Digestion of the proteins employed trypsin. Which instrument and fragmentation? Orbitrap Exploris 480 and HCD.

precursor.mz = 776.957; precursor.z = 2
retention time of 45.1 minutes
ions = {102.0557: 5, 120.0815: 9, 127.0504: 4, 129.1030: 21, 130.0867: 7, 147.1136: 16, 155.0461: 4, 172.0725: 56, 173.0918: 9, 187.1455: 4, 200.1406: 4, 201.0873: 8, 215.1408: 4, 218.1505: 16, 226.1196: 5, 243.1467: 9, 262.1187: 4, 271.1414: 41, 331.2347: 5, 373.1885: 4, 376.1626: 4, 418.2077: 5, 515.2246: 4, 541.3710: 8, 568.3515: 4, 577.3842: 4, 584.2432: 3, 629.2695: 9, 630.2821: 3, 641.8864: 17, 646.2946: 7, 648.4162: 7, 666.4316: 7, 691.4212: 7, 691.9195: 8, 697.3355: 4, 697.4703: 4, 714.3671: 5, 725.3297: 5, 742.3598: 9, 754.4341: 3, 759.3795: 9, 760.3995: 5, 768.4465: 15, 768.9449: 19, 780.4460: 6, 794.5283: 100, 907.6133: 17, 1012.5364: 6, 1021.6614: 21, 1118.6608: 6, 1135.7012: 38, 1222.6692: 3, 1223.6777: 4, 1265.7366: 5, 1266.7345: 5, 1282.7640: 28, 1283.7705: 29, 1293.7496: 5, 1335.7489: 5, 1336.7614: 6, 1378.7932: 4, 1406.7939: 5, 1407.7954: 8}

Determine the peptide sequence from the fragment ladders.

The precursor has m/z 776.957 and charge 2+, which gives a neutral mass of 1551.899 Da.

y series, reading in from the C-terminus, initial value water plus a proton (19.018):
y1 147.1136: +128.0958 = K
y2 218.1505: +71.0369 = A
y3 331.2347: +113.0842 = L/I
y5 541.3710: +210.1363 = a gap that may be L/I + P (this step gives no order)
y6 697.4703: +156.0993 = R
y7 794.5283: +97.0580 = P
y8 907.6133: +113.0850 = L/I
y9 1021.6614: +114.0481 = N
y10 1135.7012: +114.0398 = N
y11 1282.7640: +147.0628 = F
MH+ - last y ion: 270.14 = a gap that may be N + R (this step gives no order)

The b series is read from the N-terminus and starts from a proton (1.007):
b2 172.0725: +171.0652 = a gap that may be G + N (this step gives no order)
b3 271.1414: +99.0689 = V
b4 418.2077: +147.0663 = F
b6 646.2946: +228.0869 = a gap that may be M + P, or N + N (this step gives no order)
b7 759.3795: +113.0849 = L/I
b9 1012.5364: +253.1569 = a gap that may be P + R (this step gives no order)
b11 1222.6692: +210.1328 = a gap that may be L/I + P (this step gives no order)
b12 1335.7489: +113.0797 = L/I
b13 1406.7939: +71.0450 = A
Remainder from the last b ion to MH+ minus water: 128.10 = K

Together the steps give <171.0652>VFNNLPR<210.1328>LAK, with each open stretch written as its mass. Read L as L or I.

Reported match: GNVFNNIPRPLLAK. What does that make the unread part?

171.0652 = GN (calculated 171.064)
210.1328 = PL (calculated 210.137)
Whole peptide: calculated 1551.889 Da, measured 1551.899.

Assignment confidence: very strong, 99%
Annotated peaks: 147.1136 y1 | 218.1505 y2 | 331.2347 y3 | 541.3710 y5 | 697.4703 y6 | 794.5283 y7 | 907.6133 y8 | 1021.6614 y9 | 1135.7012 y10 | 568.3515 y10 2+ | 1282.7640 y11 | 641.8864 y11 2+ | 691.4212 y12 2+ | 172.0725 b2 | 271.1414 b3 | 418.2077 b4 | 646.2946 b6 | 759.3795 b7 | 1012.5364 b9 | 1222.6692 b11 | 1335.7489 b12 | 1406.7939 b13 | 129.1030 y1-H2O | 130.0867 y1-NH3 | 200.1406 y2-H2O | 1118.6608 y10-NH3 | 1265.7366 y11-NH3 | 155.0461 b2-NH3 | 515.2246 b5-NH3 | 629.2695 b6-NH3 | 742.3598 b7-NH3 | 243.1467 a3 | 1378.7932 a13 | 768.4465 parent-NH3 2+ | 262.1187 int. FN | 376.1626 int. FNN | 577.3842 int. PRPLL | 648.4162 int. PRPLLA | 120.0815 immonium F | 691.9195 y12 2+ iso1 | 768.9449 parent-NH3 2+ iso1 | 1223.6777 b11 iso1 | 1266.7345 y11-NH3 iso1 | 1283.7705 y11 iso1 | 1336.7614 b12 iso1 | 1407.7954 b13 iso1